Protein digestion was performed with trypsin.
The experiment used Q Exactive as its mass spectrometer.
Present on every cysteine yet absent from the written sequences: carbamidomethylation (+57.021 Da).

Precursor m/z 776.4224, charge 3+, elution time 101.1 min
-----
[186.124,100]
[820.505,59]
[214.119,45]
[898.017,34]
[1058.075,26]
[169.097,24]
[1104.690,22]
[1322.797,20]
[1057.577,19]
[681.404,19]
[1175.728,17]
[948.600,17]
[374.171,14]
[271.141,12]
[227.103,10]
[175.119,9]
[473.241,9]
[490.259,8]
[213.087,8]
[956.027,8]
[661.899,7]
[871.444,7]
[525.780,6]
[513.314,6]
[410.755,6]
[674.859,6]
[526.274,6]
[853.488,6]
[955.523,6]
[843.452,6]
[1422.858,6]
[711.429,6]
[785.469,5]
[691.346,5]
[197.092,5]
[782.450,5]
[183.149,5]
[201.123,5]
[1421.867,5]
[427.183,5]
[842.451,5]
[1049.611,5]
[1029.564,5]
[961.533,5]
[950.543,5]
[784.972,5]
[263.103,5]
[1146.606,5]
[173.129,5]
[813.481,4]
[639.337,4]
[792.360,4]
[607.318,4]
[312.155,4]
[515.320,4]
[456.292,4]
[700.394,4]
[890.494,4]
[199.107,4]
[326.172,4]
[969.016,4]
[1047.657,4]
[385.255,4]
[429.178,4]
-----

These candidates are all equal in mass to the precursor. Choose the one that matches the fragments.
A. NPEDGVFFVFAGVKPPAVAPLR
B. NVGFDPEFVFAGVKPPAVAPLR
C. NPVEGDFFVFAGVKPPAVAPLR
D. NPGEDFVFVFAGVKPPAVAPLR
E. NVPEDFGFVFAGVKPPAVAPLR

Option B, NVGFDPEFVFAGVKPPAVAPLR. b and y ions matched: 14 for A, 19 for B, 14 for C, 14 for D and 17 for E.

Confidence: 0.99
What each peak is:
y1+	175.119
y3+	385.255
y4+	456.292
y8+	820.505
y8++	410.755
y9+	948.600
y10+	1047.657
y11+	1104.690
y12+	1175.728
y13+	1322.797
y13++	661.899
y14+	1421.867
y14++	711.429
y15++	784.972
y17++	898.017
y18++	955.523
y20++	1057.577
b2+	214.119
b3+	271.141
b2-NH3+	197.092
a2+	186.124
internal-PA	169.097
internal-PE-CO	199.107
internal-DP	213.087
internal-PE	227.103
internal-FD	263.103
internal-PEF	374.171
internal-PEFV	473.241
internal-PEFVFA	691.346
y15++ iso1	785.469
y18++ iso1	956.027
y20++ iso1	1058.075
y14+ iso1	1422.858